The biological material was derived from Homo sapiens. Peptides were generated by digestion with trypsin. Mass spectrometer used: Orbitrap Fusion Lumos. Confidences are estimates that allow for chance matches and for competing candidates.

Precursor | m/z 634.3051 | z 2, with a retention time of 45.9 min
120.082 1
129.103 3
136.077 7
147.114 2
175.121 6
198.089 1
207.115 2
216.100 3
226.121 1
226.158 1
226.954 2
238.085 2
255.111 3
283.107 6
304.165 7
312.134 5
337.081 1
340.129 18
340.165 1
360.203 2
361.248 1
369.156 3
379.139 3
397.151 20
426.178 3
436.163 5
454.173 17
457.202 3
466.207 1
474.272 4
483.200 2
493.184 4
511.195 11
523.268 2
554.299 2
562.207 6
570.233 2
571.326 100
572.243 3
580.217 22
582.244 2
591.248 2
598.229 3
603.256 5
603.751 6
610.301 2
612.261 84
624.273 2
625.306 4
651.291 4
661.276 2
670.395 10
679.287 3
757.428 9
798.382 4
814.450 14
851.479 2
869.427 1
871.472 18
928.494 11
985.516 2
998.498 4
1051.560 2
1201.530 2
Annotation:
- 571.33: y5
- 580.22: b9-H2O
- 397.15: b6
- 340.13: b5
- 871.47: y9
- 454.17: b7
- 814.45: y8
- 928.49: y10
- 511.20: b8
- 670.40: y6
- 757.43: y7
- 304.17: y2
- 283.11: b4
- 175.12: y1
- 312.13: a5
- 436.16: b7-H2O
- 493.18: b8-H2O
- 625.31: prec-H2O++
- 474.27: y4
- 598.23: b9
- 679.29: b10-H2O
- 255.11: a4
- 369.16: a6
- 379.14: b6-H2O
- 426.18: a7
- 554.30: y5-NH3
- 483.20: a8
- 985.52: y11
- 570.23: a9
- 198.09: a3
Best hit: (-17.03)-QGGGGGGGSVPGIER
Certainty: 99%
Modified residues: cyclisation to pyroglutamate on the N-terminus | Monoisotopic mass: 1266.5953 Da | Mass error: +0.3 ppm | Bonds covered: 10 of 14 | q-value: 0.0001 | Neutral mass: 1266.596 Da | Residues the ladder does not order: Q1-G4, G12-I13